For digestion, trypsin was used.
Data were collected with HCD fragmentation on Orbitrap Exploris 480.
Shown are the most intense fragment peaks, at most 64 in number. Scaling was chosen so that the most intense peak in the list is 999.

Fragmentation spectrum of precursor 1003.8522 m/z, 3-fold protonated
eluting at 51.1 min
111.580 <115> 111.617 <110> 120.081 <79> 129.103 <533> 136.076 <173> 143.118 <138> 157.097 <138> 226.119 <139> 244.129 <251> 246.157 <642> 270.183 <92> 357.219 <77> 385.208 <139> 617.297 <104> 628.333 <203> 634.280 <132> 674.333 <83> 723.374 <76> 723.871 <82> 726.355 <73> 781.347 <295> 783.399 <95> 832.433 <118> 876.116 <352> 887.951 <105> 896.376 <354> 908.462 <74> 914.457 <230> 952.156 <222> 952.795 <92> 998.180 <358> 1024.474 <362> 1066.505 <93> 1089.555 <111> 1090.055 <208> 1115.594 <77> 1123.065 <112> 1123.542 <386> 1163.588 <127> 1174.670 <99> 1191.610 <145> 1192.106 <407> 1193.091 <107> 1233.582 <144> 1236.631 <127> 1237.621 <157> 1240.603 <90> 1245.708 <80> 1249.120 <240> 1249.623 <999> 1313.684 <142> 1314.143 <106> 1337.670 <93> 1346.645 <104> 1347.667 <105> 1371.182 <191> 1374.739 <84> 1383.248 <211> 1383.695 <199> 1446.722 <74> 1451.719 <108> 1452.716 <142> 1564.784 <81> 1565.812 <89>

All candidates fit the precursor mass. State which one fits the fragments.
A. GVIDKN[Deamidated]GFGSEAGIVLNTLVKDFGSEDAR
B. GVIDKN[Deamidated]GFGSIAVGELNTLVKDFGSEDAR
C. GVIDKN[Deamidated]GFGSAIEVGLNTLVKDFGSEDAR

The peptide is GVIDKN[Deamidated]GFGSEAGIVLNTLVKDFGSEDAR (A). A count of matched b and y ions gives 23 for A, 20 for B and 20 for C.

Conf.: fairly confident
Fragment annotation: 246.157 -> y2; 129.103 -> a2; 1123.542 -> y10; 1024.474 -> y9; 998.180 -> precursor-NH3^3+; 896.376 -> y8; 781.347 -> y7; 244.129 -> int. DK; 1249.120 -> y24^2+; 1090.055 -> y21^2+ 13C; 628.333 -> b6; 1191.610 -> y23^2+; 1233.582 -> b13; 1452.716 -> y13 13C; 385.208 -> b4; 157.097 -> b2; 634.280 -> y6; 1236.631 -> y11; 832.433 -> b8; 1089.555 -> y21^2+; 1451.719 -> y13; 617.297 -> b13^2+; 1346.645 -> b14; 1337.670 -> y12; 270.183 -> b3; 1240.603 -> y24-NH3^2+; 723.871 -> b15^2+ 13C; 1564.784 -> y14; 120.081 -> imm F; 723.374 -> b15^2+; 726.355 -> y13^2+